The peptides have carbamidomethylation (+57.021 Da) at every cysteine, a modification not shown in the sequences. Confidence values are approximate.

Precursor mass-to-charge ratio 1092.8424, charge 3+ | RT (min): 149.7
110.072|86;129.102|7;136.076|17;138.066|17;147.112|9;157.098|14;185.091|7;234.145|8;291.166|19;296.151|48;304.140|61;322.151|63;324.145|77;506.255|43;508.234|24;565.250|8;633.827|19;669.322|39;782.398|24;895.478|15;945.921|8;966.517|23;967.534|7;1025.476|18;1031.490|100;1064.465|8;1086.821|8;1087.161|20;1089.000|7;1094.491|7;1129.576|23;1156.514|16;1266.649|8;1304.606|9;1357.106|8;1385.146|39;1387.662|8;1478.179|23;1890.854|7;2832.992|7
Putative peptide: SPHWGSTYSVSVVETDYDHYALLYSQGSK
Probability correct: 99%
Calculated mass: 3275.5047 Da; Precursor mass error: +0.2 ppm; Matched intensity: 77%; Residues the ladder does not order: S1-P2, S6-V13, E14-D18, S25-Q26
Peak labels: 110.072 is immonium H, 129.102 is y1-H2O, 136.076 is immonium Y, 147.112 is y1, 157.098 is a2, 185.091 is b2, 234.145 is y2, 291.166 is y3, 296.151 is internal HW-CO, 304.140 is b3-H2O, 322.151 is b3, 324.145 is internal HW, 506.255 is y5, 508.234 is b4, 565.250 is b5, 633.827 is y11^2+, 669.322 is y6, 782.398 is y7, 895.478 is y8, 966.517 is y9, 1087.161 is prec-NH3^3+, 1129.576 is y10, 1266.649 is y11, 1304.606 is b23^2+, 1385.146 is y25^2+, 1387.662 is b13, 1478.179 is y26^2+

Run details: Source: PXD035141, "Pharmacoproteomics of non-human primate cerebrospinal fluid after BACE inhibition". Source species: Macaca mulatta. Recorded for this sample: material: cerebrospinal fluid. The proteins were cleaved with trypsin. Note that the data were acquired on Q Exactive with HCD fragmentation.